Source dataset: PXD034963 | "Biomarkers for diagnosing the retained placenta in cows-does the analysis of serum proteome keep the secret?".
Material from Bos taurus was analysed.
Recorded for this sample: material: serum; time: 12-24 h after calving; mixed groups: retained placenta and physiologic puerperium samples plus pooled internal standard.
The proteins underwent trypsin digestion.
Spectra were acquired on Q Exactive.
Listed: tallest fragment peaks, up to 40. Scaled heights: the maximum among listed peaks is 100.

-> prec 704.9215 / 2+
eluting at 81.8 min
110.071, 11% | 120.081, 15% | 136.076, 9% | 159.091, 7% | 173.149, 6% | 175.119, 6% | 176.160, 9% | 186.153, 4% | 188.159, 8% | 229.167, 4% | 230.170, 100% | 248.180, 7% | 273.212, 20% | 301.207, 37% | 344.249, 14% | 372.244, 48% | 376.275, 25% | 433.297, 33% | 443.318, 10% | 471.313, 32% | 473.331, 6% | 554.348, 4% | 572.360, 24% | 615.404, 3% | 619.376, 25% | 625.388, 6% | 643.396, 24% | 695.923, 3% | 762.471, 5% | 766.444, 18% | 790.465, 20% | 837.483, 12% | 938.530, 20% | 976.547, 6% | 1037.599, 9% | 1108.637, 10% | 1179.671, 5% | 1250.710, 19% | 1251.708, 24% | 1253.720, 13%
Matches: {"[TMT6plex]-AAVTAFWGK[TMT6plex]": "99%"}
Molecular formula: C62[13C]8H107N13[15N]2O15 | Calculated mass: 1407.8280 Da | Precursor mass error: +0.3 ppm | Explained intensity: 80% | Bonds covered: 8 of 8 | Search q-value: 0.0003
Peak assignments: 376.275 y_1, 433.297 y_2, 619.376 y_3, 766.444 y_4, 837.483 y_5, 938.530 y_6, 1037.599 y_7, 1108.637 y_8, 301.207 b_1, 372.244 b_2, 471.313 b_3, 572.360 b_4, 643.396 b_5, 790.465 b_6, 976.547 b_7, 554.348 b_4-H2O, 625.388 b_5-H2O, 273.212 a_1, 344.249 a_2, 443.318 a_3, 615.404 a_5, 762.471 a_6, 120.081 Imm-F, 159.091 Imm-W, 230.170 whole tag